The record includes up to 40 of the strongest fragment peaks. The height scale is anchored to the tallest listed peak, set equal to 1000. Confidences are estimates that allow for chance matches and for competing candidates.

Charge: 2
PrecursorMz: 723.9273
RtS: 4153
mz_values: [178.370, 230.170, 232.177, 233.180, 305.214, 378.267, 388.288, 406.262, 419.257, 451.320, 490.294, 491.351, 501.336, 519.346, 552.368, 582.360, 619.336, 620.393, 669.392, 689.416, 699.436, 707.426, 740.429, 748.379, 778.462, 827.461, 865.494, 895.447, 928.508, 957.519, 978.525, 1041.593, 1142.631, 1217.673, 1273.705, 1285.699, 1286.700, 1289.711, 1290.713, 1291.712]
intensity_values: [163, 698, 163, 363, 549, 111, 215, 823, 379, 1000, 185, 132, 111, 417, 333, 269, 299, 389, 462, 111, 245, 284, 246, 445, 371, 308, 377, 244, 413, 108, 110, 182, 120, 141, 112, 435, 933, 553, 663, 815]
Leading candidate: [TMTpro]-TITSASMK[TMTpro] (99%)
PTMs: a TMTpro tag on the N-terminus and a TMTpro tag on K8 | Elemental formula: C50[13C]14H113N11[15N]4O19S | Calculated mass: 1445.8409 Da | Precursor mass error: -0.6 ppm | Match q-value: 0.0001 | Protein: Bile salt-activated lipase (Cel, Q64285) | Location: 524-531 | Organism: Mus musculus | Measured neutral mass: 1445.840 Da | Residues the ladder does not order: none
Fragment matches: 451.32 y1; 582.36 y2; 669.39 y3; 740.43 y4; 827.46 y5; 928.51 y6; 1041.59 y7; 406.26 b1; 519.35 b2; 620.39 b3; 707.43 b4; 778.46 b5; 865.49 b6; 501.34 b2-H2O; 689.42 b4-H2O; 978.53 b7-H2O; 378.27 a1; 491.35 a2; 305.21 tag ion
Probable second peptide in the scan: [TMTpro]-NAEEFTK[TMTpro], charge 2, m/z 723.91; its peaks: 490.29 b2; 552.37 y2; 619.34 b3; 699.44 y3; 748.38 b4; 895.45 b5; 957.52 y5

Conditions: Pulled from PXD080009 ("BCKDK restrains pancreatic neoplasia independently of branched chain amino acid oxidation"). The analysed material came from Mus musculus. Sample details: material: pancreas tissue; extract: phosphopeptide enrichment (Fe-NTA). Digestion enzyme: trypsin. Mass spectrometer Orbitrap Fusion Lumos, fragmentation HCD.